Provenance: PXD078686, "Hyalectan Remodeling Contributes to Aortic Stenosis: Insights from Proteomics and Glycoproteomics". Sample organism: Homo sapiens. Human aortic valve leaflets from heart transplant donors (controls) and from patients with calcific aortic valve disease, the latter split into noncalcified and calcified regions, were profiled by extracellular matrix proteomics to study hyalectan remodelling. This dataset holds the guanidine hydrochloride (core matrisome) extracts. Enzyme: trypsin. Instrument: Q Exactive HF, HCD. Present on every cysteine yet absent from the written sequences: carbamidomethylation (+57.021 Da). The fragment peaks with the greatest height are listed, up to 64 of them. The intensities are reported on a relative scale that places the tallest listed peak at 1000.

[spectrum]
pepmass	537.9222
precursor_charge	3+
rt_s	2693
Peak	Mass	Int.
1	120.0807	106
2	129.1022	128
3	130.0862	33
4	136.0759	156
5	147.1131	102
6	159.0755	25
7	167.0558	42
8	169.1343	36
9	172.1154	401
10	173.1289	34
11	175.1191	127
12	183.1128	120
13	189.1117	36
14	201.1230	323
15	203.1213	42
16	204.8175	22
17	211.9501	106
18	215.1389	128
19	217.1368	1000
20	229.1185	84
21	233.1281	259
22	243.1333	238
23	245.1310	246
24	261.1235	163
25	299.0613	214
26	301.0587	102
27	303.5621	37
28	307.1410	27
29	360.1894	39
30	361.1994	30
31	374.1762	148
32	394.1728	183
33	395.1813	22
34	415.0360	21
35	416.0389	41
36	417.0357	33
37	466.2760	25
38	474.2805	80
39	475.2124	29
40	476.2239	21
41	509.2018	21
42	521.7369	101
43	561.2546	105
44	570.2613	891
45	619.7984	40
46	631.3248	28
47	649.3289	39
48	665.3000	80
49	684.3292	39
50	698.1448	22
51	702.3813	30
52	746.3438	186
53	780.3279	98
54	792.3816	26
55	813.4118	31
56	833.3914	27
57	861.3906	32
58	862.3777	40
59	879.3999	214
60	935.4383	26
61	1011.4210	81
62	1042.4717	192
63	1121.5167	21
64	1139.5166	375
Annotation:
mz,ion
129.10,y1-H2O
130.09,y1-NH3
136.08,Imm-Y
147.11,y1
201.12,internal-EV-CO
215.14,internal-LE-CO
217.14,a2
229.12,internal-EV
233.13,internal-PY-CO
243.13,internal-LE
245.13,b2
261.12,internal-PY
307.14,y2
360.19,internal-VPY
374.18,b3
394.17,y3
509.20,y4
521.74,y8++
561.25,y9-H2O++
570.26,y9++
619.80,y10++
631.32,internal-PYVDR
665.30,y5
684.33,y11++
746.34,internal-PYVDRN[Deamidated]
780.33,y6
861.39,y7-H2O
862.38,y7-NH3
879.40,y7
1042.47,y8
1121.52,y9-H2O
1139.52,y9
Top hit: MLEVPYVDRN[Deamidated]SCK
Confidence: near certain
Mods: deamidation on N10
Error: +0.9 ppm
Bond coverage: 11 of 12
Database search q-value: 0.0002
Residues the ladder does not order: M1-L2